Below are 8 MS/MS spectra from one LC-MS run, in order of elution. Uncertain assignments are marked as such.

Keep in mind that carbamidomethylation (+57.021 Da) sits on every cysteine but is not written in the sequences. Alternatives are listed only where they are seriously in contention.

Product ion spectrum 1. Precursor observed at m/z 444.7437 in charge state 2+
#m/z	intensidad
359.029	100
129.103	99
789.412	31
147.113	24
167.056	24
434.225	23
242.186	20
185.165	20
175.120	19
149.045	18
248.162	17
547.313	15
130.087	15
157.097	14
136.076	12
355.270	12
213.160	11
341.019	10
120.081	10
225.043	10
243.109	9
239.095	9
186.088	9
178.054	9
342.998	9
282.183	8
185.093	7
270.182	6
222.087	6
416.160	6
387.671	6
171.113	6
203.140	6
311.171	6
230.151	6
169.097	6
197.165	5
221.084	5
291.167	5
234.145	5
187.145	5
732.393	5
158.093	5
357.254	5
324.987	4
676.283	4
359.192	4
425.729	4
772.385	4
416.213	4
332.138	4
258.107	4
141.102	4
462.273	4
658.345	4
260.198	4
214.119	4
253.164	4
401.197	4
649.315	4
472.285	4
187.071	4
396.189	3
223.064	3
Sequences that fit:
* VGGQLGETK - 98%
Chemical formula: C37H65N11O14
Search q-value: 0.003
Precursor neutral mass: 887.473 Da
Order not fixed by the main ion series: G6-E7
Annotation: 129.10: a2; 130.09: y1-17; 147.11: y1; 157.10: b2; 214.12: b3; 230.15: y2-18; 243.11: internal GGQ; 248.16: y2; 359.19: y3-18; 416.21: y4-18; 434.23: y4; 547.31: y5; 658.35: y6-17; 732.39: y7; 772.39: y8-17; 789.41: y8

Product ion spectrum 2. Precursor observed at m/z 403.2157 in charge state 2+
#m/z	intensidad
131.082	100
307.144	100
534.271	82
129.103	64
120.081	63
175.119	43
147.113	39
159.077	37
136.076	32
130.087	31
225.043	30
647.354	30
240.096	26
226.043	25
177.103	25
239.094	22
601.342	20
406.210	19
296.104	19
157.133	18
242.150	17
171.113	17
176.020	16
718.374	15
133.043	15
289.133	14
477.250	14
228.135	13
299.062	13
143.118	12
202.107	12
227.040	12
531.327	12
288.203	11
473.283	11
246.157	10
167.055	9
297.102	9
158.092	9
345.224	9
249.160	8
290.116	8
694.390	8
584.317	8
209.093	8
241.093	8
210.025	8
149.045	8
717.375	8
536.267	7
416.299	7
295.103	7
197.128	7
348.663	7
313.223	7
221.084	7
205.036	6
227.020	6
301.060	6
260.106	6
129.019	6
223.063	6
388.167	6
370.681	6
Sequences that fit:
* SALGAVCK - 95%
Chemical formula: C33H60N10O11S
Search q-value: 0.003
Precursor neutral mass: 804.417 Da
Order not fixed by the main ion series: S1-A2
Annotation: 129.10: y1-18; 130.09: y1-17; 131.08: a2; 133.04: immonium C(cam); 147.11: y1; 159.08: b2; 228.14: internal GAV; 242.15: internal ALG; 289.13: y2-18; 290.12: y2-17; 307.14: y2; 388.17: internal GAVC; 406.21: y3; 477.25: y4; 534.27: y5; 647.35: y6

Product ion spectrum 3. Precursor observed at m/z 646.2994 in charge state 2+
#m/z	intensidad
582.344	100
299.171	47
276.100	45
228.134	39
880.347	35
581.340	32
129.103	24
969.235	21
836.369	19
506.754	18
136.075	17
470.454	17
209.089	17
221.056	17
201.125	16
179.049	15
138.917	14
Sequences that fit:
* LNAISQNCEDK - 80%
* none of these - 20%
Precursor neutral mass: 1290.584 Da
Annotation: 129.10: y1-18; 228.13: b2; 299.17: b3; 880.35: y7

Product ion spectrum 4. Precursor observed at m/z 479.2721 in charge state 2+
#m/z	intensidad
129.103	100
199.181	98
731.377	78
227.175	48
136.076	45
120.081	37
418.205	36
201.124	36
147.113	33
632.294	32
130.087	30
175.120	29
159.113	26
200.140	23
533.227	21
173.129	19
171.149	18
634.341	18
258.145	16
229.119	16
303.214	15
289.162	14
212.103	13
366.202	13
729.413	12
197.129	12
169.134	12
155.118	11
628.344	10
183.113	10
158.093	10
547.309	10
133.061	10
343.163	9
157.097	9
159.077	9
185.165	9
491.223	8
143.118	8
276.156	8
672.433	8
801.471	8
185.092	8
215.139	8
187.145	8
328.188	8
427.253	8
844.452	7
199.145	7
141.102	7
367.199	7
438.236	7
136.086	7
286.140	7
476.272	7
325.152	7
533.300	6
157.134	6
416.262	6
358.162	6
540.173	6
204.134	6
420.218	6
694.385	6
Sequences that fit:
* ILVVEDNR - 90%
Chemical formula: C41H72N12O14
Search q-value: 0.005
Precursor neutral mass: 956.530 Da
Order not fixed by the main ion series: E5-D6
Annotation: 158.09: y1-17; 175.12: y1; 199.18: a2; 227.18: b2; 289.16: y2; 328.19: internal VVE; 533.23: y4; 632.29: y5; 731.38: y6; 844.45: y7

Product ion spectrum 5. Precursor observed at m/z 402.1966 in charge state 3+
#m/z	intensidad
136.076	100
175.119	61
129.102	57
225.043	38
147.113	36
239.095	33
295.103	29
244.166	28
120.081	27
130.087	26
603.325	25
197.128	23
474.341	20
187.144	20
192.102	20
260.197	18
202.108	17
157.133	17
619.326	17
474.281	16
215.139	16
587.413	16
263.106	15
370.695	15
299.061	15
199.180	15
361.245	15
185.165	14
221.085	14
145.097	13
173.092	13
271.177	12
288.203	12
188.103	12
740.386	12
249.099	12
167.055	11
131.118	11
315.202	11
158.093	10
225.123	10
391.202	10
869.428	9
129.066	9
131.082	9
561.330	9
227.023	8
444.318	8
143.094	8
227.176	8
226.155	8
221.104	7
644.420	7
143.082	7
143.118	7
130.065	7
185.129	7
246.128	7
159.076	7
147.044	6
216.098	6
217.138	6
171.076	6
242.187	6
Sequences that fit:
* FTTDHEWLR - 95%
Chemical formula: C55H77N15O16
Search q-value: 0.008
Precursor neutral mass: 1203.568 Da
Order not fixed by the main ion series: F1-D4
Annotation: 120.08: immonium F; 158.09: y1-17; 175.12: y1; 271.18: y2-17; 288.20: y2; 370.70: y5^2; 474.28: y3; 603.33: y4; 740.39: y5

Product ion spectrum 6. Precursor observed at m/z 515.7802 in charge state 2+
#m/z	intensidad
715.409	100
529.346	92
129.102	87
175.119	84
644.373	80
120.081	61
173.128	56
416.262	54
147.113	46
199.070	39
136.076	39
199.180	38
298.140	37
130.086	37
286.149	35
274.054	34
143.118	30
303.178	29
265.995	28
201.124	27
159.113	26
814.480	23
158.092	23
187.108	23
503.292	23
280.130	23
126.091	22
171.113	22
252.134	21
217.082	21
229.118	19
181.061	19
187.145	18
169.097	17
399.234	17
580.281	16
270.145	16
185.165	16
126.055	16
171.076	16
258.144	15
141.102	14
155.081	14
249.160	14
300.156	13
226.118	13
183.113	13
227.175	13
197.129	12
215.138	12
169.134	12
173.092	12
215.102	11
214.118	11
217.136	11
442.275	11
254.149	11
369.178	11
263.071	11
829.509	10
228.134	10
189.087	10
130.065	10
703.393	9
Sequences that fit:
* ESVADIIQR - 99%
Chemical formula: C43H75N13O16
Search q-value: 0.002
Precursor neutral mass: 1029.546 Da
Order not fixed by the main ion series: E1-S2
Annotation: 158.09: y1-17; 175.12: y1; 189.09: a2; 199.07: b2-18; 217.08: b2; 258.14: internal SVA; 286.15: y2-17; 298.14: b3-18; 300.16: internal ADI; 303.18: y2; 369.18: b4-18; 399.23: y3-17; 416.26: y3; 529.35: y4; 644.37: y5; 715.41: y6; 814.48: y7

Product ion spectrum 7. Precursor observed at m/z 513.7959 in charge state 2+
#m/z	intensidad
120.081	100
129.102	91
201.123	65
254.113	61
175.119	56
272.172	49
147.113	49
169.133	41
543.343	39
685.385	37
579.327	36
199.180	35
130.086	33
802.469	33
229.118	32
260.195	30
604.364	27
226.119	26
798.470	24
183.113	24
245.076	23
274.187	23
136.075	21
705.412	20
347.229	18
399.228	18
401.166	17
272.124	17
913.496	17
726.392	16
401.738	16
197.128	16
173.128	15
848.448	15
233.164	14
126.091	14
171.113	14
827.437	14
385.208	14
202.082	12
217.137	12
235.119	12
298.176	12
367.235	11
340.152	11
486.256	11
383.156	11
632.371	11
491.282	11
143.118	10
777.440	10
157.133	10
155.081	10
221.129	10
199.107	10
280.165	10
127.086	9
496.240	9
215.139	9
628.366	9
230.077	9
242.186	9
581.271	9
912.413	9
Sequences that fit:
* IDIGDGPVLK - 95%
Chemical formula: C46H79N11O15
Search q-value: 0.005
Precursor neutral mass: 1025.577 Da
Order not fixed by the main ion series: D5-V8
Annotation: 129.10: y1-18; 130.09: y1-17; 147.11: y1; 201.12: a2; 229.12: b2; 230.08: internal GDG; 242.19: y2-18; 260.20: y2; 367.24: internal GPVL; 401.17: internal DIGD; 496.24: b5-18; 628.37: y6; 685.39: y7; 798.47: y8; 913.50: y9

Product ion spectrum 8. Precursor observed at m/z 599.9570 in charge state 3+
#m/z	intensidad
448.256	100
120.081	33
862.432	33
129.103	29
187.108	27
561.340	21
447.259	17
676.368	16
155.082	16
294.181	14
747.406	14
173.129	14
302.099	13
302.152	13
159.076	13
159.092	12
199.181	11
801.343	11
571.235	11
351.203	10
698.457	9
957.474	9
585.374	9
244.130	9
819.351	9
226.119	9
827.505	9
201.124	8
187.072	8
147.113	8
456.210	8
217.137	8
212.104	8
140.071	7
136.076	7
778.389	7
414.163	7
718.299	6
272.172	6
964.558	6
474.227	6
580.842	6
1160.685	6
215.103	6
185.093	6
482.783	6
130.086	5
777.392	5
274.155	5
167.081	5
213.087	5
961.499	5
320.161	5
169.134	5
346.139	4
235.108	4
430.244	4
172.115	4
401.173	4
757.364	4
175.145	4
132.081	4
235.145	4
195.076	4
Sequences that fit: no confident match
Precursor neutral mass: 1796.849 Da

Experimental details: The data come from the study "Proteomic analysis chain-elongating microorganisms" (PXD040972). Conditions of this sample: organism: Clostridium kluyveri-dominated enrichment culture; material: cell pellet; medium: mineral medium. The digesting enzyme was trypsin. Spectra were acquired by HCD fragmentation; the instrument was Q Exactive.